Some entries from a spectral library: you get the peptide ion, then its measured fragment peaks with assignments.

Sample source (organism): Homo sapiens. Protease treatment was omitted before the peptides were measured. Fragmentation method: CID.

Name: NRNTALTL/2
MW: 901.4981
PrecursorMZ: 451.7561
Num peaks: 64
132.102 27 y1
151.131 29
157.134 33 int AL-CO
178.250 16
185.129 25 int AL
187.144 38
215.139 85 y2-H2O
229.155 41
233.149 567 y2
243.134 25
256.166 17
271.151 22 b2
326.207 49
328.223 136 y3-H2O
339.166 54
346.233 118 y3
360.197 24
363.698 39
368.199 26
368.689 54
372.212 31
377.204 397 b7-H2O 2+
377.695 354 b7-NH3 2+
383.229 19
385.194 18 b3
385.697 40
386.208 827 b7 2+
392.723 49
399.259 30 y4-H2O
405.224 25
408.185 22
409.162 16
413.737 22
417.270 17 y4
419.748 172
420.739 20
424.741 27
425.232 67
428.263 32
428.754 19
433.746 355
434.239 251
435.083 23
437.253 15
478.279 25
486.242 74 b4
497.272 17
513.253 48
519.269 18
557.279 441 b5
576.288 31
614.352 16 y6-H2O
632.363 23 y6
642.359 17
646.357 30
648.349 27
653.357 18
670.363 999 b6
673.341 31
716.394 36
717.396 117
753.399 50 b7-H2O
771.410 352 b7
784.439 60
Estimated probability: 0.99

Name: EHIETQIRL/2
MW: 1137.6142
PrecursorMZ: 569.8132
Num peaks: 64
151.105 92
151.128 474
151.139 445
151.147 102
151.154 64
151.162 75
176.081 67
178.240 74
178.250 219
215.138 65
221.103 150
249.098 644 b2-H2O
267.108 150 b2
284.185 166
285.188 179
286.190 193
287.186 64
288.202 296 y2
300.192 91
362.182 418 b3-H2O
380.192 211 b3
401.285 189 y3
486.287 236
487.291 842
491.224 377 b4-H2O
495.261 906 b8-H2O 2+
500.276 204
504.266 175 b8 2+
505.152 66
505.293 107 y8 2+
510.714 80
511.219 87
513.267 67
528.832 67
529.344 177 y4
538.250 78
541.308 256
547.143 92
551.236 63
551.332 239
551.376 64
551.805 585
552.247 151
553.296 404
553.695 113
592.270 121 b5-H2O
600.020 102
610.606 63
630.394 636 y5
648.265 97
715.567 63
720.329 191 b6-H2O
735.742 65
741.425 71 y6-H2O
759.357 74
759.435 999 y6
826.421 143
833.415 211 b7-H2O
840.348 190
853.408 138
872.519 787 y7
911.492 106
923.414 89
990.342 63
Estimated probability: 0.99

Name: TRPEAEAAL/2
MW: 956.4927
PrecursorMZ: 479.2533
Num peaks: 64
151.131 57
151.138 17
178.244 69
187.108 27
203.139 53 y2
207.087 18
208.072 18
225.098 88
258.156 39 b2
356.690 308
367.132 18
378.187 98 b7 2+
399.708 31
403.220 19 y4
404.663 17
404.701 81 b8-H2O 2+
413.679 19
413.706 999 b8 2+
420.229 18
422.256 27
423.152 14
423.250 70
427.181 15 int PEAE
434.925 19
440.928 68
441.263 29
447.719 17
448.204 18
449.613 83
449.946 44
452.723 18
453.233 14
456.247 14 y5-H2O
456.941 31
460.719 14
460.941 119
461.187 16
461.243 103
461.274 36
461.610 16
461.830 26
462.169 29
465.250 15
490.814 15
496.837 21
497.764 42
516.113 14
540.836 15
541.338 104
548.843 23
575.316 17
596.874 46
604.885 65
605.386 413
626.361 26
684.329 44 b6
700.357 49 y7
712.379 13
713.394 25
725.357 26
738.374 17
755.368 165 b7
771.342 30
826.405 285 b8
Estimated probability: 0.99